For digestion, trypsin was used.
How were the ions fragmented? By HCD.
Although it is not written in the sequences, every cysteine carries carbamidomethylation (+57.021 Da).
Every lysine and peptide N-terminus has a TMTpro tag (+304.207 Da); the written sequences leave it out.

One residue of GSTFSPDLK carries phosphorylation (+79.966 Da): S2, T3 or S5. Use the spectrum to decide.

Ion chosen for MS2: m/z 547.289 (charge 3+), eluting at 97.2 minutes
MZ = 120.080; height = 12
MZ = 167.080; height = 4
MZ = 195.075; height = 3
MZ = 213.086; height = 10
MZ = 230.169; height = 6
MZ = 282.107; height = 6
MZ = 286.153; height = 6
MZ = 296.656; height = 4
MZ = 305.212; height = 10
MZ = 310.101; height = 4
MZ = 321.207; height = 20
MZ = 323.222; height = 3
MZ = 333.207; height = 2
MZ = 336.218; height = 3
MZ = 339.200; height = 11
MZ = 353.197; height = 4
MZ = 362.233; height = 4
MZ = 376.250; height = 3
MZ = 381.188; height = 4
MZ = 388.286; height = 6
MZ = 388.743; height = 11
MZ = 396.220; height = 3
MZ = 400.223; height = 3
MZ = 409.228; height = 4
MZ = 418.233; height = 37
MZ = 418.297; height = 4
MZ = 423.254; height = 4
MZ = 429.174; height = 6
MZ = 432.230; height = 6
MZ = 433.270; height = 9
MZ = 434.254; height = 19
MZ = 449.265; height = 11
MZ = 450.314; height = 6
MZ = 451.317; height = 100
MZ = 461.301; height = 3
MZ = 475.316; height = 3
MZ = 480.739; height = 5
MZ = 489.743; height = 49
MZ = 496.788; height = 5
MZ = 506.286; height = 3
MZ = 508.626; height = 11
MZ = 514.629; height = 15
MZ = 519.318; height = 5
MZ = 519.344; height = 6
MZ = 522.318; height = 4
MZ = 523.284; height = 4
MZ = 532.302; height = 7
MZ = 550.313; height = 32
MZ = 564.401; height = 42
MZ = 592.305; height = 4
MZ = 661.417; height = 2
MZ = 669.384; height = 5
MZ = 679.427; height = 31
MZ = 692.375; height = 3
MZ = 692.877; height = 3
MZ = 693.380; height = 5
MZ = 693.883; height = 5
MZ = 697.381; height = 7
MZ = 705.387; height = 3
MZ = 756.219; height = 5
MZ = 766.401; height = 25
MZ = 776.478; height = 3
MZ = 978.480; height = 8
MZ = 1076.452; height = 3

It is on S5, making the peptide GSTFS(+79.97)PDLK. S5 accounts for b3 at 550.313 and b4 at 697.381, which T3 cannot do. The fragment evidence, b2 at 449.265, b3 at 550.313 and b4 at 697.381, agrees with S5 but not with S2.

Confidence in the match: 0.99
Annotated peaks:
| m/z | ion |
|---|---|
| 451.317 | y1 |
| 564.401 | y2 |
| 550.313 | b3 |
| 679.427 | y3 |
| 766.401 | b5-H3PO4 |
| 514.629 | p-H3PO4^3 |
| 120.080 | imm(F) |
| 449.265 | b2 |
| 388.743 | y4^2 |
| 213.086 | int PD |
| 305.212 | whole tag |
| 978.480 | b7-H3PO4 |
| 532.302 | b3-H2O |
| 697.381 | b4 |
| 496.788 | y6-H3PO4^2 |
| 669.384 | a4 |
| 522.318 | a3 |
| 423.254 | y5-H3PO4^2 |
| 362.233 | b1 |
| 1076.452 | b7 |
| 776.478 | y4 |
| 661.417 | y3-H2O |